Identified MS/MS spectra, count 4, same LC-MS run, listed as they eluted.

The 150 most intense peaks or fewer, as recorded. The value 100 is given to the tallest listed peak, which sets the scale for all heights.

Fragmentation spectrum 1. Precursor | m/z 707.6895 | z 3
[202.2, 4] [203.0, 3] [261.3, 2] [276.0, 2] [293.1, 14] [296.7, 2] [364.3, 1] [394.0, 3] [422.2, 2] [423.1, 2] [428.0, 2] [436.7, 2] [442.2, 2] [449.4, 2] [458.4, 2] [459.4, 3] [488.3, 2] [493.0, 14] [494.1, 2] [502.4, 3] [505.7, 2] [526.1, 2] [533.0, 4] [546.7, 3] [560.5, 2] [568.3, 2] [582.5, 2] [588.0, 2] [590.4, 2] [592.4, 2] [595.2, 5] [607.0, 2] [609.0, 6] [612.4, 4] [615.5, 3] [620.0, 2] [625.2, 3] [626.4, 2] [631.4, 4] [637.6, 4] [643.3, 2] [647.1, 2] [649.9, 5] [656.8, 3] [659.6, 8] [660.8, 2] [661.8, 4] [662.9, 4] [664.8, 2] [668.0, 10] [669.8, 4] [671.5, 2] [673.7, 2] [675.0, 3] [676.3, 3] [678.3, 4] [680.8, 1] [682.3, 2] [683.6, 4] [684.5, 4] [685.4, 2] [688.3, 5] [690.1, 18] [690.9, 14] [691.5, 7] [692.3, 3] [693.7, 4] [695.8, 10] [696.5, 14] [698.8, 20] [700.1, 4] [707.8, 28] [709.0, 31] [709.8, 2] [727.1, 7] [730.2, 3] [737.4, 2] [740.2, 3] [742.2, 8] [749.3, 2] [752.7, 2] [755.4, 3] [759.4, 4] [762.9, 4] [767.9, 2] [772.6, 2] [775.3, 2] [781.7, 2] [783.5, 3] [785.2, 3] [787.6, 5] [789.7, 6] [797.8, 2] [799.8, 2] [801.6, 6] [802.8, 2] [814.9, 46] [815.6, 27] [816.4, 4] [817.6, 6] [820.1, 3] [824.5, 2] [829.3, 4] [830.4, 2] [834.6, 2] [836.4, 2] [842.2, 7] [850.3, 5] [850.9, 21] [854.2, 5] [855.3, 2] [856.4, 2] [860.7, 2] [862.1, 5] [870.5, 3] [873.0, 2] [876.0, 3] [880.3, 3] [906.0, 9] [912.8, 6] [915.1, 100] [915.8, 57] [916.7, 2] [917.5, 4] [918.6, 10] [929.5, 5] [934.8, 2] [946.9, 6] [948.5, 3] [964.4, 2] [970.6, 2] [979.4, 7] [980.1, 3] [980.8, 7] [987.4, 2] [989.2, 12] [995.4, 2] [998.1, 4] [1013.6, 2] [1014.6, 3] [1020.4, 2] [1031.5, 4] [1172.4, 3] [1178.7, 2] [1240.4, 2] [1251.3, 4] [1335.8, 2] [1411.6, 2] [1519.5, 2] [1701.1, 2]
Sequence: YEEAPAMISDKVVAEAQAAK
P(correct): 0.90
Alternatives: none in contention
Theoretical neutral mass: 2120.0460 Da; Error: +0.3 ppm; Order not fixed by the main ion series: Y1-E2, P5-D10, K11-V12, A14-K20
What each peak is: 915.1 [y18++] | 814.9 [y16++] | 850.9 [y17++] | 293.1 [b2+] | 493.0 [b4+] | 668.0 [b12++] | 906.0 [y18-H2O++] | 688.3 [y7+] | 1014.6 [y10+] | 643.3 [b6-H2O+] | 494.1 [b4+ isotope]

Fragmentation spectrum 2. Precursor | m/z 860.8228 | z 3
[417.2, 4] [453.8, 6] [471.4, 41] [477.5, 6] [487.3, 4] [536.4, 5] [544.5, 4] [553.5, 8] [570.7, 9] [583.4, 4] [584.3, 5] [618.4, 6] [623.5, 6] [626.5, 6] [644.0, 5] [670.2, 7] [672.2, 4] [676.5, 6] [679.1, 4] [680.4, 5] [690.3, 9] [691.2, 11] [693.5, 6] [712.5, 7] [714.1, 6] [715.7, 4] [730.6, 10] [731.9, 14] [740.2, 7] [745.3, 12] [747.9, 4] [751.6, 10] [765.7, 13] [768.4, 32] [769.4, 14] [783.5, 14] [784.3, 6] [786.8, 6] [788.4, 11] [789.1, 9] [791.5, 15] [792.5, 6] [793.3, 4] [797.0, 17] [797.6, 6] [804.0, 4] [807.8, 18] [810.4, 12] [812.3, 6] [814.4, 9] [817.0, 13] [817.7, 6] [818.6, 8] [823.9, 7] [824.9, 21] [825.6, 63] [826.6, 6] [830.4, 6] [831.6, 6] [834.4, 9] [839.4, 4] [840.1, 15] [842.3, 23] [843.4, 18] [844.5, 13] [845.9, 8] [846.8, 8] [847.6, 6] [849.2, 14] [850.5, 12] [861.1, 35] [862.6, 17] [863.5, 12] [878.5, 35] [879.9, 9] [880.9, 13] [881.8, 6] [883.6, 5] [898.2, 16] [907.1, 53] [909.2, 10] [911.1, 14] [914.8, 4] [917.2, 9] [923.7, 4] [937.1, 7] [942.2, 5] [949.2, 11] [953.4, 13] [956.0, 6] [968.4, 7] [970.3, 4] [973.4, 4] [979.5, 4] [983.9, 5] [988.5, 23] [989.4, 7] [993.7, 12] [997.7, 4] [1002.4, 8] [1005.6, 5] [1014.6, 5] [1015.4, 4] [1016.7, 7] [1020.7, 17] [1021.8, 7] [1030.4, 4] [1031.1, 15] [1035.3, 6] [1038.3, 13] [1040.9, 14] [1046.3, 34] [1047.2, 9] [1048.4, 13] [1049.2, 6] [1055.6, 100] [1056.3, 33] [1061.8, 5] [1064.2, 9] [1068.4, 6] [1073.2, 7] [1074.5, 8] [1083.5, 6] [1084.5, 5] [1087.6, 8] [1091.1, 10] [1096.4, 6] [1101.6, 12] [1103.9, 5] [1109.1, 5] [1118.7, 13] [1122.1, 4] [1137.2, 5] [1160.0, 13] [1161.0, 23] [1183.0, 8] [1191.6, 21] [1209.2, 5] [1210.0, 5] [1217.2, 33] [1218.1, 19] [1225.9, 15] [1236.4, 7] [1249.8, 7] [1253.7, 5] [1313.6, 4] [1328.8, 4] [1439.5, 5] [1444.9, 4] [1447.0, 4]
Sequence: QSGAAGVVIKGQGVQVIYGPTVPNIK
P(correct): 0.99
Alternatives: none in contention
Theoretical neutral mass: 2579.4435 Da; Error: +1.2 ppm; Order not fixed by the main ion series: Q1-I9, K10-V14, P20-V22, P23-N24, I25-K26
What each peak is: 1055.6 [b22++ or y20++] | 825.6 [y8+] | 907.1 [b19++] | 471.4 [y4+] | 878.5 [b18++] | 768.4 [y7+] | 988.5 [y9+] | 1161.0 [b24++] | 797.0 [b17++] | 898.2 [b19-H2O++] | 769.4 [y7+ isotope] | 783.5 [b9+] | 1101.6 [y10+] | 691.2 [b15++] | 989.4 [y9+ isotope] | 826.6 [y8+ isotope] | 1328.8 [y12+]

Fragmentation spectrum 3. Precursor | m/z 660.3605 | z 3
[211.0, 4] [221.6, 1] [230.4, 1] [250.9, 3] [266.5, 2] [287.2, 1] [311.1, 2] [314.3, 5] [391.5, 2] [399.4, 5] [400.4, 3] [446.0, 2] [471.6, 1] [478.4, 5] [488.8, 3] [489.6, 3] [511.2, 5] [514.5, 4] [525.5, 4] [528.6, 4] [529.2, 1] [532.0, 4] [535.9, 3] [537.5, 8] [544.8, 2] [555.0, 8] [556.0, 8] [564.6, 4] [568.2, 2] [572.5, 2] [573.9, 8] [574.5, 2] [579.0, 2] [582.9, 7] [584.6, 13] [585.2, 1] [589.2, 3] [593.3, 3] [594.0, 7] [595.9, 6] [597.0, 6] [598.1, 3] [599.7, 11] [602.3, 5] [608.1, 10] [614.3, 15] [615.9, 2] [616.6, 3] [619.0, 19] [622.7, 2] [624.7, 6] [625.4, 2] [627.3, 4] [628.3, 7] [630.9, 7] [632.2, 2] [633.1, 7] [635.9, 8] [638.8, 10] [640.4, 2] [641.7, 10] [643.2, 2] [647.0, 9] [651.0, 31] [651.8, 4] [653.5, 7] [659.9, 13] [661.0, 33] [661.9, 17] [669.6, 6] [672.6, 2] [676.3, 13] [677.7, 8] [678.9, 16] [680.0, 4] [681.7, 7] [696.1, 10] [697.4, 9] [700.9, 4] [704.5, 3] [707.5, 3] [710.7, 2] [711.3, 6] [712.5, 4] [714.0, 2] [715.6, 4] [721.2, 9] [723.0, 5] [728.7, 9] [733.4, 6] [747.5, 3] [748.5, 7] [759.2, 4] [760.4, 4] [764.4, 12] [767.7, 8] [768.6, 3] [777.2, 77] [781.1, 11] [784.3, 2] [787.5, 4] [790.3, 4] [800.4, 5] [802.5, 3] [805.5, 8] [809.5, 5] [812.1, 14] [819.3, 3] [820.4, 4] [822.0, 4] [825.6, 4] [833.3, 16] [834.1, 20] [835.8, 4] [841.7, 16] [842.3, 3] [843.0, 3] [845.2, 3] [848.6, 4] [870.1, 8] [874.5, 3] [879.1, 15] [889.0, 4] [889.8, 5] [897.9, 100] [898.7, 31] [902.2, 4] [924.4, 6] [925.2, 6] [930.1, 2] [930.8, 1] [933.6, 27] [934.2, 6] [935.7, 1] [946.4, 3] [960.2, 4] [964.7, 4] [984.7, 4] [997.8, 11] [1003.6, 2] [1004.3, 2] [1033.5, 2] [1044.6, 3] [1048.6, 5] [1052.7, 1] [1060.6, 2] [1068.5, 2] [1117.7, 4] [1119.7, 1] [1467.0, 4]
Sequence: IAEISNYVLSGREPFVGK
P(correct): 0.90
Alternatives: none in contention
Theoretical neutral mass: 1978.0524 Da; Error: +3.7 ppm; Order not fixed by the main ion series: Y7-L9, S10-R12, E13-K18
What each peak is: 897.9 [y16++] | 777.2 [y14++] | 933.6 [y17++] | 833.3 [y15++] | 676.3 [y6+] | 628.3 [b6+] | 733.4 [y13++] | 488.8 [y9++] | 1003.6 [b9+]

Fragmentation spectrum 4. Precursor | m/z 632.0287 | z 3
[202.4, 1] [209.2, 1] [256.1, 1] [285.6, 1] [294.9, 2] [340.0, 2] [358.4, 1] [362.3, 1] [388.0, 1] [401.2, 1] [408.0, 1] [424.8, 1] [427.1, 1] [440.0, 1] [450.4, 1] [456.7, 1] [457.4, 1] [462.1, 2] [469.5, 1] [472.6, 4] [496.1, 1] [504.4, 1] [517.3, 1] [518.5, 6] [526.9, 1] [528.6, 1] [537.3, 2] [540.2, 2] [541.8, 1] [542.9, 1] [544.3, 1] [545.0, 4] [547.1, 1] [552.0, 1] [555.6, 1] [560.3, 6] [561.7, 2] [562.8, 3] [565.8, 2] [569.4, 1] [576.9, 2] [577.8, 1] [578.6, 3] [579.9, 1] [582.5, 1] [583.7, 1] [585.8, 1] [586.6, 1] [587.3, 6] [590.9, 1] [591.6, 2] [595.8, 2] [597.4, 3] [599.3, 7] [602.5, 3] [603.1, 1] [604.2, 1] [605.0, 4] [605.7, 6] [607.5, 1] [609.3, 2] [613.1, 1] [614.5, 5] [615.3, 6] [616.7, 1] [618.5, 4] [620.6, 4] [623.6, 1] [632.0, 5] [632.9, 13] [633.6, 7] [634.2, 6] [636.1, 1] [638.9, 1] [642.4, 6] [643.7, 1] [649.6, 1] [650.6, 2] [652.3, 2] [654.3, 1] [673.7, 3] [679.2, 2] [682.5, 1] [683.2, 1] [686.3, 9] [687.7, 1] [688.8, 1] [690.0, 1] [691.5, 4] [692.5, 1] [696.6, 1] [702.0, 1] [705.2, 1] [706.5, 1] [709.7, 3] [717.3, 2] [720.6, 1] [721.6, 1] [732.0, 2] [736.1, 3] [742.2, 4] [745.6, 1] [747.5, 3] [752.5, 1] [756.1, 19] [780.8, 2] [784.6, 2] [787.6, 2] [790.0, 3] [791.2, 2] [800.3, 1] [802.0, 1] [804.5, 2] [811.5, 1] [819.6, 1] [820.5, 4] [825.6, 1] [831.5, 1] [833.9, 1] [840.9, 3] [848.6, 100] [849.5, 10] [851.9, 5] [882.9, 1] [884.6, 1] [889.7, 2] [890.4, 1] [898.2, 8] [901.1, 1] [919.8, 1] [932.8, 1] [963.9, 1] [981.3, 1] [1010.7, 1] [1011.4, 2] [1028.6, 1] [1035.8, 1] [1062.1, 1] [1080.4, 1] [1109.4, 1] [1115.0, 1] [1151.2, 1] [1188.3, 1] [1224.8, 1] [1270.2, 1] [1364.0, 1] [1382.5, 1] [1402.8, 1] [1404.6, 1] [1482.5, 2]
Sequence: VVGQEEPIEKVVDAIIR
P(correct): 0.99
Alternatives: none in contention
Theoretical neutral mass: 1893.0571 Da; Error: +3.8 ppm; Order not fixed by the main ion series: G3-Q4, I8-V11, D13-R17
What each peak is: 848.6 [y15++] | 756.1 [y13++] | 686.3 [y6+] | 898.2 [y16++] | 587.3 [y5+] | 642.4 [b6+] | 605.0 [b11++] | 691.5 [y12++] | 578.6 [y10++]

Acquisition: The origin of the sample is Eubacterium maltosivorans. Sample conditions: material: cells; time: late exponential phase. Peptides were generated by digestion with trypsin. Instrument: LTQ Orbitrap, CID. Fragment m/z values are accurate only to about 0.5.